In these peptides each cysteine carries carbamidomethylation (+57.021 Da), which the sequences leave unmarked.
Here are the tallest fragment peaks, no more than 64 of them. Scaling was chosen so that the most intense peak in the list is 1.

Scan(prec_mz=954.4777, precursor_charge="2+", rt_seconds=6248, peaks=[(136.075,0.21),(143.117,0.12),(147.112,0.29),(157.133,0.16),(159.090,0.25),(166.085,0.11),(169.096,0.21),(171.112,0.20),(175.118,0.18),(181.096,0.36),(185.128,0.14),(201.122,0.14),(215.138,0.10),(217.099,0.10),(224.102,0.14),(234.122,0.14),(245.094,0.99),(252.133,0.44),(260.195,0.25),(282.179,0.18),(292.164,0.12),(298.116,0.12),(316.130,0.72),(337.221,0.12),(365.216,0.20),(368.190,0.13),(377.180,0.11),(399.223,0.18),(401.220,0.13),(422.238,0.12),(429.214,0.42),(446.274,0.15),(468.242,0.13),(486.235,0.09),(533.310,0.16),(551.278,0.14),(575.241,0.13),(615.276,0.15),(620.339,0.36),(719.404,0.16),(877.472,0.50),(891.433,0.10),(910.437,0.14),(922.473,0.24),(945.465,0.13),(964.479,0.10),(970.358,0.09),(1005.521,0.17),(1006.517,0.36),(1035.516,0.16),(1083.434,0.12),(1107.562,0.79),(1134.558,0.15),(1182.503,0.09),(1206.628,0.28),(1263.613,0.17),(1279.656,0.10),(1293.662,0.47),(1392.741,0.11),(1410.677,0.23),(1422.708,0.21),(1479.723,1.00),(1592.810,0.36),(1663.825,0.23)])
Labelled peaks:
  1479.72 y14
  245.09 b2
  1107.56 y10
  316.13 b3
  877.47 y8
  1293.66 y12
  252.13 b3-64
  429.21 b4
  1006.52 y9
  620.34 y5
  1592.81 y15
  181.10 b2-64
  147.11 y1
  1206.63 y11
  159.09 W immonium
  260.20 y2
  922.47 prec-64^2
  1422.71 y13
  169.10 internal PA
  171.11 internal LG
  365.22 b4-64
  282.18 internal PAL
  533.31 y4
  719.40 y6
  157.13 internal AL-28
  615.28 b6
  446.27 y3
  551.28 b6-64
  185.13 internal AL
  201.12 internal VT
  401.22 a4
  945.47 prec-18^2
  468.24 internal PALGE
  143.12 internal LG-28
  422.24 b5-64
  217.10 a2
  486.24 b5
Proposed sequence: M[+15.9949]PALGESVTEGTVSSWLK
P(correct): 0.99
Also possible: n/a
Mods: oxidation on M1
Chemical formula: C83H134N20O29S
Precursor error: +3.3 ppm
Share of listed intensity explained: 75%
Bond coverage: 15 of 17
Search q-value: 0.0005
Residues whose order the peaks leave open: M1-P2, G11-T12

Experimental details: The protease here was trypsin. Spectra were recorded on Q Exactive Plus using HCD fragmentation.